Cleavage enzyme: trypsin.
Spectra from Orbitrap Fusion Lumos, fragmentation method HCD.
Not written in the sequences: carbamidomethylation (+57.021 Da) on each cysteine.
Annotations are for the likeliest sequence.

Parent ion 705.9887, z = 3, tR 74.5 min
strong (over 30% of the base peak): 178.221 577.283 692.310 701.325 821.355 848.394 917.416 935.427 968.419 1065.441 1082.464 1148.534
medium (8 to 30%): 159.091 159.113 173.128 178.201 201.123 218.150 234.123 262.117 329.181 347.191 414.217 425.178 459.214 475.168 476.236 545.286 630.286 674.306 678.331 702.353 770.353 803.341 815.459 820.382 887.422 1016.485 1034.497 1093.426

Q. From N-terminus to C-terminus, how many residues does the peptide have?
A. Its length is 18 residues.

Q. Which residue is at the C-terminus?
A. Lysine [K].

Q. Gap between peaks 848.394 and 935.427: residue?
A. The match is serine (S): gap 87.033, residue mass 87.032.

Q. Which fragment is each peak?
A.
y2-NH3	201.123
y2	218.150
internal-NF-CO	234.123
internal-NF	262.117
y3-H2O	329.181
y3	347.191
b3	414.217
internal-HSEA	425.178
y4-NH3	459.214
internal-EDTE	475.168
y4	476.236
y5	577.283
b5	630.286
y6-H2O	674.306
y6	692.310
b6	701.325
y7-H2O	803.341
y7	821.355
b7	848.394
b8-H2O	917.416
b8	935.427
y8	968.419
b9-H2O	1016.485
b9	1034.497
y9-NH3	1065.441
y9	1082.464
b10	1148.534

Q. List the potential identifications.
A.
1) LYHSEAFSVNFEDTEEAK	0.99

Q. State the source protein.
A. Alpha-1-antitrypsin (SERPINA1, F6U0C8), residues 201 to 218 (shared; other genes: 1).

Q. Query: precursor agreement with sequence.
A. theoretical_mz=705.9884; error=+0.5 ppm.